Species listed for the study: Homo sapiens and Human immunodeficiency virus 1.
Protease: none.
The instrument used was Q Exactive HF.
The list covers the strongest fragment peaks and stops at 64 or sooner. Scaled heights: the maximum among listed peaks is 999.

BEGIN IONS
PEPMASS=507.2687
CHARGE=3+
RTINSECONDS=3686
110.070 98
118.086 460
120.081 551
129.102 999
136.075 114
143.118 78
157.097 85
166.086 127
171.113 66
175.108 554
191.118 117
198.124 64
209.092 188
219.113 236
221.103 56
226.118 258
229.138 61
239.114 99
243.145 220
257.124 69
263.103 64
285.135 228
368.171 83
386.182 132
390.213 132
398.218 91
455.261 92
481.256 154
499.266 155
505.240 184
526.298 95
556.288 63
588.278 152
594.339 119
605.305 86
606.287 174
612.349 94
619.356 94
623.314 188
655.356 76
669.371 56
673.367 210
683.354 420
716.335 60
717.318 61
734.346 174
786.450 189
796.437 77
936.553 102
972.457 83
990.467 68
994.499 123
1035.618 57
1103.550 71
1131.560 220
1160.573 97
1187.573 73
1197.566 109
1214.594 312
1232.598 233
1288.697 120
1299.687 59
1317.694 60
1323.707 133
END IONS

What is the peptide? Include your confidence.
1) NKFDTQLFHTIGV (confident)

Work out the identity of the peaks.
118.086 y(1) +V; 175.108 y(2) +G; 526.298 y(5) +HTI; 673.367 y(6) +F; 786.450 y(7) +L; 243.145 b(2) +NK; 390.213 b(3) +F; 505.240 b(4) +D; 606.287 b(5) +T; 734.346 b(6) +Q; 994.499 b(8) +LF; 1131.560 b(9) +H; 1232.598 b(10) +T; 157.097 y(2)-H2O; 655.356 y(6)-H2O; 226.118 b(2)-NH3; 588.278 b(5)-H2O; 716.335 b(6)-H2O; 717.318 b(6)-NH3; 1214.594 b(10)-H2O; 143.118 int. IG-CO; 171.113 int. IG; 221.103 int. HT-H2O; 239.114 int. HT; 263.103 int. FD; 285.135 int. FH; 368.171 int. FHT-H2O; 386.182 int. FHT; 398.218 int. LFH; 499.266 int. LFHT; 110.070 imm(H); 120.081 imm(F)

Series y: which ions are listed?
y1, y2, y5, y6 and y7.

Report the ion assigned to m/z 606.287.
Ion: b(5). m/z: 606.287. Corresponds to the first 5 residues (NKFDT), charge 1+.

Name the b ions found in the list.
b2, b3, b4, b5, b6, b8, b9 and b10.